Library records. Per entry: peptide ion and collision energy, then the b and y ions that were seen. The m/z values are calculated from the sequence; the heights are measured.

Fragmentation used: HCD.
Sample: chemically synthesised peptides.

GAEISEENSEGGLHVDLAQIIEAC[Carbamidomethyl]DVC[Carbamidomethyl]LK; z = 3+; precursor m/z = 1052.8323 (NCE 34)
m/z 129.066 intensiteit 808 [b2]
m/z 147.113 intensiteit 253 [y1]
m/z 258.108 intensiteit 1000 [b3]
m/z 260.197 intensiteit 150 [y2]
m/z 371.193 intensiteit 79 [b4]
m/z 420.228 intensiteit 545 [y3]
m/z 519.296 intensiteit 308 [y4]
m/z 634.323 intensiteit 150 [y5]
m/z 794.354 intensiteit 246 [y6]
m/z 865.391 intensiteit 352 [y7]
m/z 994.433 intensiteit 459 [y8]
m/z 1107.517 intensiteit 472 [y9]
m/z 1220.601 intensiteit 240 [y10]
m/z 1419.697 intensiteit 107 [y12]
m/z 1647.808 intensiteit 95 [y14]

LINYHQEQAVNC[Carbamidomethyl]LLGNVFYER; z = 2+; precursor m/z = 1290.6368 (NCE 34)
m/z 175.119 intensiteit 684 [y1]
m/z 227.175 intensiteit 480 [b2]
m/z 341.218 intensiteit 1000 [b3]
m/z 467.225 intensiteit 299 [y3]
m/z 504.282 intensiteit 266 [b4]
m/z 614.293 intensiteit 395 [y4]
m/z 641.341 intensiteit 831 [b5]
m/z 769.399 intensiteit 401 [b6]
m/z 884.426 intensiteit 862 [y7]
m/z 898.442 intensiteit 382 [b7]
m/z 997.510 intensiteit 539 [y8]
m/z 1026.500 intensiteit 549 [b8]
m/z 1097.537 intensiteit 382 [b9]
m/z 1270.625 intensiteit 307 [y10]
m/z 1384.668 intensiteit 944 [y11]
m/z 1483.736 intensiteit 753 [y12]
m/z 1554.773 intensiteit 450 [y13]
m/z 1583.763 intensiteit 307 [b13]

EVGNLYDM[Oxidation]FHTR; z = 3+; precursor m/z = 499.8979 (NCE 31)
m/z 175.119 intensiteit 1000 [y1]
m/z 229.118 intensiteit 183 [b2]
m/z 276.167 intensiteit 257 [y2]
m/z 280.651 intensiteit 17 [y4^2]
m/z 286.140 intensiteit 78 [b3]
m/z 354.168 intensiteit 258 [y5^2]
m/z 400.183 intensiteit 42 [b4]
m/z 411.682 intensiteit 447 [y6^2]
m/z 413.226 intensiteit 344 [y3]
m/z 493.213 intensiteit 520 [y7^2]
m/z 549.755 intensiteit 107 [y8^2]
m/z 560.294 intensiteit 252 [y4]
m/z 606.777 intensiteit 35 [y9^2]
m/z 635.288 intensiteit 32 [y10^2]
m/z 707.329 intensiteit 157 [y5]
m/z 822.356 intensiteit 246 [y6]
m/z 985.420 intensiteit 158 [y7]
m/z 1098.504 intensiteit 46 [y8]

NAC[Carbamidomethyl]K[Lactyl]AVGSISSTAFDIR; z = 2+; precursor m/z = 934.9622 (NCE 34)
m/z 175.119 intensiteit 649 [y1]
m/z 186.087 intensiteit 116 [b2]
m/z 288.203 intensiteit 1000 [y2]
m/z 403.230 intensiteit 93 [y3]
m/z 809.415 intensiteit 61 [y7]
m/z 896.447 intensiteit 323 [y8]
m/z 1009.531 intensiteit 70 [y9]
m/z 1096.563 intensiteit 80 [y10]
m/z 1153.585 intensiteit 634 [y11]
m/z 1252.653 intensiteit 322 [y12]
m/z 1323.690 intensiteit 265 [y13]

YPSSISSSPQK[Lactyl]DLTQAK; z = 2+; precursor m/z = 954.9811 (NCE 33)
m/z 147.113 intensiteit 118 [y1]
m/z 218.150 intensiteit 166 [y2]
m/z 261.123 intensiteit 304 [b2]
m/z 346.208 intensiteit 130 [y3]
m/z 348.155 intensiteit 167 [b3]
m/z 435.187 intensiteit 249 [b4]
m/z 447.256 intensiteit 277 [y4]
m/z 502.275 intensiteit 167 [y8^2]
m/z 548.271 intensiteit 114 [b5]
m/z 550.801 intensiteit 68 [y9^2]
m/z 560.340 intensiteit 293 [y5]
m/z 635.304 intensiteit 69 [b6]
m/z 675.367 intensiteit 241 [y6]
m/z 722.336 intensiteit 42 [b7]
m/z 782.380 intensiteit 54 [b14^2]
m/z 809.368 intensiteit 77 [b8]
m/z 873.449 intensiteit 226 [y16^2]
m/z 875.483 intensiteit 174 [y7]
m/z 1003.542 intensiteit 42 [y8]
m/z 1100.595 intensiteit 969 [y9]
m/z 1187.627 intensiteit 417 [y10]
m/z 1274.659 intensiteit 419 [y11]
m/z 1349.622 intensiteit 86 [b12]
m/z 1361.691 intensiteit 1000 [y12]
m/z 1474.775 intensiteit 183 [y13]
m/z 1561.807 intensiteit 144 [y14]
m/z 1648.839 intensiteit 222 [y15]

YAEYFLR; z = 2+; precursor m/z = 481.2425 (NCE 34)
m/z 175.119 intensiteit 697 [y1]
m/z 235.108 intensiteit 317 [b2]
m/z 288.203 intensiteit 216 [y2]
m/z 364.150 intensiteit 109 [b3]
m/z 435.271 intensiteit 213 [y3]
m/z 598.335 intensiteit 540 [y4]
m/z 727.377 intensiteit 1000 [y5]
m/z 798.414 intensiteit 856 [y6]

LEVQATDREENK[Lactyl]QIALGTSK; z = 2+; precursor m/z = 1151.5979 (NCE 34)
m/z 147.113 intensiteit 237 [y1]
m/z 234.145 intensiteit 520 [y2]
m/z 243.134 intensiteit 371 [b2]
m/z 335.193 intensiteit 291 [y3]
m/z 392.214 intensiteit 1000 [y4]
m/z 505.298 intensiteit 439 [y5]
m/z 576.335 intensiteit 701 [y6]
m/z 1613.777 intensiteit 396 [b13]
m/z 1726.861 intensiteit 268 [b14]
m/z 1910.982 intensiteit 264 [b16]

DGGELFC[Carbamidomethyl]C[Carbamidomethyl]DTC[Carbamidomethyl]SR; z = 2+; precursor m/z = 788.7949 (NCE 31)
m/z 173.056 intensiteit 160 [b2]
m/z 175.119 intensiteit 261 [y1]
m/z 230.077 intensiteit 533 [b3]
m/z 262.151 intensiteit 136 [y2]
m/z 359.120 intensiteit 938 [b4]
m/z 399.647 intensiteit 16 [y6^2]
m/z 422.182 intensiteit 155 [y3]
m/z 472.204 intensiteit 226 [b5]
m/z 479.662 intensiteit 122 [y7^2]
m/z 523.229 intensiteit 326 [y4]
m/z 553.197 intensiteit 61 [y8^2]
m/z 609.739 intensiteit 23 [y9^2]
m/z 619.272 intensiteit 52 [b6]
m/z 638.256 intensiteit 190 [y5]
m/z 674.260 intensiteit 3 [y10^2]
m/z 779.303 intensiteit 16 [b7]
m/z 798.287 intensiteit 438 [y6]
m/z 939.333 intensiteit 1 [b8]
m/z 958.318 intensiteit 1000 [y7]
m/z 1105.386 intensiteit 994 [y8]
m/z 1218.470 intensiteit 304 [y9]
m/z 1347.513 intensiteit 12 [y10]
m/z 1404.534 intensiteit 5 [y11]